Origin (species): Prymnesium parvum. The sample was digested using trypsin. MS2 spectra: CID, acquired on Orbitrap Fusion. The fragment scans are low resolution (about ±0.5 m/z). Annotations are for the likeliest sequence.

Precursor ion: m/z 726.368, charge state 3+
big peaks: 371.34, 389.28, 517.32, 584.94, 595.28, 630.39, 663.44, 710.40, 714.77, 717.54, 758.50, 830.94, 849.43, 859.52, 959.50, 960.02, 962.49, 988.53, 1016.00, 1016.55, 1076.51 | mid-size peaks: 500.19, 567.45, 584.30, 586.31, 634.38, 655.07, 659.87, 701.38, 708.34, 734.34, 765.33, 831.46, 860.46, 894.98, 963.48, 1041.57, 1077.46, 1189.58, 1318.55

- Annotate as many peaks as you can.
  389.28,y3+
500.19,b5+
517.32,y4+
586.31,b12-H2O++
595.28,b12++
630.39,y5+
659.87,b13++
663.44,b6+
701.38,b14-H2O++
710.40,b14++
734.34,b7+
758.50,y6+
765.33,b15-H2O++
830.94,b16++
849.43,b8+
859.52,y7+
860.46,y7+ 13C
894.98,b17++
959.50,b18++
962.49,b9+
963.48,b9+ 13C
988.53,y8+
1016.00,b19++
1076.51,b11+
1077.46,b11+ 13C
1189.58,b12+
1318.55,b13+

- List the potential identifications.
  * APTETYADIGGLETQIQEIK, very strong